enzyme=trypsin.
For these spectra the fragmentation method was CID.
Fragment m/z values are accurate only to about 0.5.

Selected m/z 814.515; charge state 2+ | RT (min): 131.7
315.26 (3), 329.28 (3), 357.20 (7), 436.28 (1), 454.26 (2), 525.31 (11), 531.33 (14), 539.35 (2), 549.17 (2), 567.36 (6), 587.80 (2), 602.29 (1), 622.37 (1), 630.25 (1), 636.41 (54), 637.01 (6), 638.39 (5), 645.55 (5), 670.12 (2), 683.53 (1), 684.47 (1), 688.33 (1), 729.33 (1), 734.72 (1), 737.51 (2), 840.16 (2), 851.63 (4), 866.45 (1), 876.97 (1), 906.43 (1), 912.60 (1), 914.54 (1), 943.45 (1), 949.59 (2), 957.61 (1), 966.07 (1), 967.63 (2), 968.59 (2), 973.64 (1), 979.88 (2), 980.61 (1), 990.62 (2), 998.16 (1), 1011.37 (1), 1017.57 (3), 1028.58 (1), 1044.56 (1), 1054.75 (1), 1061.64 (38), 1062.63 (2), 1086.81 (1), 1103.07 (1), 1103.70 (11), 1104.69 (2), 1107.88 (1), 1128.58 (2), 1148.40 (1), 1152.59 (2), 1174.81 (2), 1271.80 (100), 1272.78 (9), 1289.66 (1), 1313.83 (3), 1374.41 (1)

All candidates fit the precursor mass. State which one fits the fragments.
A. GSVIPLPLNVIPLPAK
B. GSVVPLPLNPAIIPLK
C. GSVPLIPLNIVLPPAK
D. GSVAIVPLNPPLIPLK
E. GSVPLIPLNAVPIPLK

A: GSVIPLPLNVIPLPAK. Match counts for b and y ions: 17 for A, 2 for B, 12 for C, 6 for D and 10 for E.

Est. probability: 0.99
Labelled peaks: y3 at 315.26, a4 at 329.28, b4 at 357.20, y5 at 525.31, y10++ at 531.33, b6 at 567.36, y12++ or a7 at 636.41, y6 at 638.39, y7 at 737.51, y8 at 851.63, y10 at 1061.64, y10 M+1 at 1062.63, b11 at 1103.70, b11 M+1 at 1104.69, y11 at 1174.81, y12 at 1271.80, y12 M+1 at 1272.78, b13 at 1313.83